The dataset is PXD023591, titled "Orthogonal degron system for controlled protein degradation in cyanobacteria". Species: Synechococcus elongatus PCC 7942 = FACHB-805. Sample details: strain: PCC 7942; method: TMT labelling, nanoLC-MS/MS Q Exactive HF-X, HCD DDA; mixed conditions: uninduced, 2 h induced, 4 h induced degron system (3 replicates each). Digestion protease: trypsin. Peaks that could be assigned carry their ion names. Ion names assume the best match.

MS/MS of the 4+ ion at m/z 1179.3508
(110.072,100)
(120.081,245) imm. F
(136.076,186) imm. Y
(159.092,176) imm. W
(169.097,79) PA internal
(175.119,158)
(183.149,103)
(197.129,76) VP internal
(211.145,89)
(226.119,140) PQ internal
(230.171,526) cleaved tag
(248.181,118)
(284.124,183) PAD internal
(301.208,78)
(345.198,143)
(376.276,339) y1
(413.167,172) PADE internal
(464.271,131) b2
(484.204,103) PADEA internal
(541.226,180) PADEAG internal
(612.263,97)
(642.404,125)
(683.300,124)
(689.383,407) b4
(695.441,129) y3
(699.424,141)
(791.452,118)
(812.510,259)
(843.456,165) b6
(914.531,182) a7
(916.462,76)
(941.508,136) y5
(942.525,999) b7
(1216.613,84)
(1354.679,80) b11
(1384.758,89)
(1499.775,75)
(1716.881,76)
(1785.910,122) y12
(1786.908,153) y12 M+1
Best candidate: [+229.1629]-FSPQPGVPADEAGAAIAAESSTGTWTTVWTDLLTDMDRYK[+229.1629]
Posterior probability: 0.60
Observed mass: 4713.374 Da